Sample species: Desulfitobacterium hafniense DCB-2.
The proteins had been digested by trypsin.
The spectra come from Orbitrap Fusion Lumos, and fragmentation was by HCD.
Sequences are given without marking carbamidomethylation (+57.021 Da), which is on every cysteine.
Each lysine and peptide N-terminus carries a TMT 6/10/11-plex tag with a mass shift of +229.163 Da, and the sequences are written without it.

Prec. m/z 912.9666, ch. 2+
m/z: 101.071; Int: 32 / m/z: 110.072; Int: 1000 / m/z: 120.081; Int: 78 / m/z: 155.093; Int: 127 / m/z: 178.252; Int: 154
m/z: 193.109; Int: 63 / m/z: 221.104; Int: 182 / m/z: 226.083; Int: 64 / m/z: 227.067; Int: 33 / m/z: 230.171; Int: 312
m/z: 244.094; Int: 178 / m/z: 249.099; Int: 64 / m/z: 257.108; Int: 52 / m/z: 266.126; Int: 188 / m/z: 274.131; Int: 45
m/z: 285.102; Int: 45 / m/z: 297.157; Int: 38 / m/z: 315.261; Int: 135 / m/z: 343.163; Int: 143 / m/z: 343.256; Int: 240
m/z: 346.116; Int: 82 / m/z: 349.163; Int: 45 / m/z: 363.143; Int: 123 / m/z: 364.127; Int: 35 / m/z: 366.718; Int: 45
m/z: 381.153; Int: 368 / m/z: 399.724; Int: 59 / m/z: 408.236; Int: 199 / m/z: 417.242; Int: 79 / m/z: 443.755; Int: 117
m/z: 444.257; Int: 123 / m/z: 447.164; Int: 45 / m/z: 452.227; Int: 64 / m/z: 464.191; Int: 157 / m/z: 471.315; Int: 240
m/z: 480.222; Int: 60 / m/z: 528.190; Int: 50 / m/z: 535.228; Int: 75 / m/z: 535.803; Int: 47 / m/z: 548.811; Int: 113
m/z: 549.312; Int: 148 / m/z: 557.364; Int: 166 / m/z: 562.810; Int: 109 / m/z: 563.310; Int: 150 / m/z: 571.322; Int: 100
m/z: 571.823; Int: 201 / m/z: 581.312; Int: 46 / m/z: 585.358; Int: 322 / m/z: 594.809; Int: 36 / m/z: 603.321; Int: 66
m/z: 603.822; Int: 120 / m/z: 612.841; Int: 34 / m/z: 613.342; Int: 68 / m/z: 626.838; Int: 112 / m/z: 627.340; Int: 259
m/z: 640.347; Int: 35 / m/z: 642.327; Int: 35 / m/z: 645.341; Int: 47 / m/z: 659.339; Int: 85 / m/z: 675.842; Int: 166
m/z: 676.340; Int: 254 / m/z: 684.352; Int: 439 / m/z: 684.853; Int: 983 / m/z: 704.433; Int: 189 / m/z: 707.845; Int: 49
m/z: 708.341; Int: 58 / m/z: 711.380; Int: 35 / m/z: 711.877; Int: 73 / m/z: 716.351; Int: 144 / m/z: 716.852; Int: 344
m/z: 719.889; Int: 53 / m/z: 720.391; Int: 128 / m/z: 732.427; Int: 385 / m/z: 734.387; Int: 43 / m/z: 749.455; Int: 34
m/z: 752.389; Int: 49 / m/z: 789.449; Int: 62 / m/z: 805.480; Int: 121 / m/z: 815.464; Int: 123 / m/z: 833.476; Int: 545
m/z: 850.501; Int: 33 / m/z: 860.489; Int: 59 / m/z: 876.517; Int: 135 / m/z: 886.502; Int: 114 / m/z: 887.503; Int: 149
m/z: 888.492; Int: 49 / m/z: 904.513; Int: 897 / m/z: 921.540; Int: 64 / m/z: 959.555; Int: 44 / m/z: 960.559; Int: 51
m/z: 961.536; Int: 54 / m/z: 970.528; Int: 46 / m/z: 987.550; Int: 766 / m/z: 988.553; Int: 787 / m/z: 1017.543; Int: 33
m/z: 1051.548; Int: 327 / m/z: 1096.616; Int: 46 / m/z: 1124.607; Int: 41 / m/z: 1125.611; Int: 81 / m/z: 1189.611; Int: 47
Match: LQNFTAM[Oxidation]HQDVLY (firm, 99%)
Mods: oxidation on M7; Formula: C79[13C]4H126N19[15N]O24S; Monoisotopic mass: 1823.9079 Da; Mass error: +5.9 ppm; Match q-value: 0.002; Source protein: 2-succinyl-5-enolpyruvyl-6-hydroxy-3-cyclohexene-1-carboxylate synthase (menD, B8FTY8); Residues: 287-299; Organism: Desulfitobacterium hafniense; Measured neutral mass: 1823.919 Da; Termini: one end was not made by the enzyme; Order taken from the database: Q9-D10, V11-Y13
Peak identities:
* 101.071 = imm Q
* 110.072 = imm H
* 120.081 = imm F
* 230.171 = tag ion
* 315.261 = a_1
* 343.163 = QDV internal
* 343.256 = b_1
* 381.153 = HQD internal
* 471.315 = b_2
* 480.222 = HQDV internal
* 528.190 = M[Oxidation]HQD internal
* 557.364 = a_3
* 585.358 = b_3
* 594.809 = b_8^2
* 704.433 = a_4
* 707.845 = b_10-NH3^2
* 708.341 = b_10-NH3^2 13C
* 716.351 = b_10^2
* 732.427 = b_4
* 805.480 = a_5
* 815.464 = b_5-H2O
* 833.476 = b_5
* 876.517 = a_6
* 886.502 = b_6-H2O
* 904.513 = b_6
* 987.550 = b_7-CH4SO
* 988.553 = b_7-CH4SO 13C
* 1051.548 = b_7
* 1124.607 = b_8-CH4SO